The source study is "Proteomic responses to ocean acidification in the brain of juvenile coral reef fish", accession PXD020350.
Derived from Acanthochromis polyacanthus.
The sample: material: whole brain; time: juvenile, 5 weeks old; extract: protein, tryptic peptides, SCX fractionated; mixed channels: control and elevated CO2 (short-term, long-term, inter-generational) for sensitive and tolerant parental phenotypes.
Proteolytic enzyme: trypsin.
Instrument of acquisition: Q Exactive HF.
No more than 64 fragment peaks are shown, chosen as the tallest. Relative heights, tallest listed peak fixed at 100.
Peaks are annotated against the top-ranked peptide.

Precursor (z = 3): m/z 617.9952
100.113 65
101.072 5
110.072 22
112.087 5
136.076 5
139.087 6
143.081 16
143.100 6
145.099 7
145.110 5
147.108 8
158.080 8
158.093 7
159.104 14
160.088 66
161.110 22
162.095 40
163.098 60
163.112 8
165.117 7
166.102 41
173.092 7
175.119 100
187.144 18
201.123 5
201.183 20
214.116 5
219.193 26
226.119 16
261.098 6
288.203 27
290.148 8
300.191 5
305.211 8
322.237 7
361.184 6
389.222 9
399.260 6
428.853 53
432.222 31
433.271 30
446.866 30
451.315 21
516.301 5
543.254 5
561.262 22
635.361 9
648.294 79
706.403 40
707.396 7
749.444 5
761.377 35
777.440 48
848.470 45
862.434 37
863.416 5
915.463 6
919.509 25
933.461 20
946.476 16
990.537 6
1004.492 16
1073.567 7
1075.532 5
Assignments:
immonium Q: 101.072
immonium R-NH3: 112.087
internal-AA: 143.081
y1-NH3: 158.093
internal-TA: 173.092
y1: 175.119
internal-LS: 201.123
y2: 290.148
intact tag: 305.211
y3: 361.184
y4: 432.222
b1: 433.271
b2-H2O: 516.301
y5-H2O: 543.254
y5: 561.262
b3: 635.361
y6: 648.294
b4: 706.403
a5: 749.444
y7: 761.377
b5: 777.440
b6: 848.470
y8: 862.434
y9-H2O: 915.463
b7: 919.509
y9: 933.461
b8: 990.537
y10: 1004.492
y11: 1075.532
Ranked matches:
1. [iTRAQ8plex]-QTTAAAAATLSEAADR | secure, 99%
Elemental formula: C69[13C]7H130N23[15N]O29; Theoretical neutral mass: 1850.9641 Da; Explained intensity: 48%; Protein: Synapsin-1 (A0A3Q1FM25); Protein positions: 75-90; Protein's organism: Acanthochromis polyacanthus; Observed mass: 1850.964 Da